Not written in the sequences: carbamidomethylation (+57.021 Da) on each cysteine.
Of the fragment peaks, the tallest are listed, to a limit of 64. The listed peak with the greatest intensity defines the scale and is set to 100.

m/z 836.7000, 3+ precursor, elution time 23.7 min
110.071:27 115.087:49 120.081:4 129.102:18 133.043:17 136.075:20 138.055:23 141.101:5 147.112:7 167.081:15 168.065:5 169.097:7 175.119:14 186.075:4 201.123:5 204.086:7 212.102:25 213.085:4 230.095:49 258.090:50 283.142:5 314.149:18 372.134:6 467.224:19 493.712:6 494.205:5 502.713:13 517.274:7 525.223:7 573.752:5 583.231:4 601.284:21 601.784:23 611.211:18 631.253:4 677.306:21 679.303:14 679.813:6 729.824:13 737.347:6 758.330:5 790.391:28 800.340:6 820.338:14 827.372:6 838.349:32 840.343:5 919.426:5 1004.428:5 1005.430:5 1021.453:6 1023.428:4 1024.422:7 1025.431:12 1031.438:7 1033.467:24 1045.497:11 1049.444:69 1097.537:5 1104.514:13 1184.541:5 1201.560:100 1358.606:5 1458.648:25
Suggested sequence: EVTHPCNPNPCPANELCEVNR picked at isotope +1
Probability: 90%
Mods: only the fixed ones | Chemical formula: C101H159N33O36S3 | Theoretical neutral mass: 2506.0788 Da | Intensity explained: 66% | Bond coverage: 12 of 20 | Source protein: Reversion-inducing cysteine-rich protein with Kazal motifs (RECK, O95980) | Residues: 489-509 | Protein's organism: Homo sapiens | Stretches of unproven order: E1-H4, P5-N7, P8-N9, E18-N20
Explained peaks:
| m/z | ion |
|---|---|
| 1201.560 | y10 |
| 1049.444 | b9 |
| 258.090 | internal PC |
| 230.095 | internal PC-CO |
| 838.349 | b7 |
| 790.391 | y6 |
| 110.071 | immonium H |
| 212.102 | internal NP |
| 1458.648 | y12 |
| 1033.467 | y8 |
| 601.784 | y10++ M+1 |
| 677.306 | y5 |
| 601.284 | y10++ |
| 467.224 | b4 |
| 133.043 | immonium C(cam) |
| 175.119 | y1 |
| 820.338 | b7-H2O |
| 729.824 | y12++ |
| 1104.514 | y9 |
| 525.223 | b9++ |
| 517.274 | y4 |
| 1031.438 | b9-H2O |
| 169.097 | internal PA |
| 1021.453 | a9 |
| 372.134 | internal PCN |
| 1184.541 | y10-NH3 |
| 919.426 | y7 |
| 201.123 | a2 |
| 141.101 | internal PA-CO |
| 573.752 | b10++ |
| 583.231 | internal PCNPN |

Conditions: In terms of species, the sample is from Homo sapiens. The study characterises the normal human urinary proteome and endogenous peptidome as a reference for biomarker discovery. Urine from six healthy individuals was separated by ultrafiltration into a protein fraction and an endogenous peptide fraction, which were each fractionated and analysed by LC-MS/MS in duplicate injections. The sample: material: urine; clinical group: healthy; extract: protein fraction (ultrafiltration retentate, digested); fraction: fraction 6; method: LC-MS/MS, Q Exactive. Fragmentation | HCD.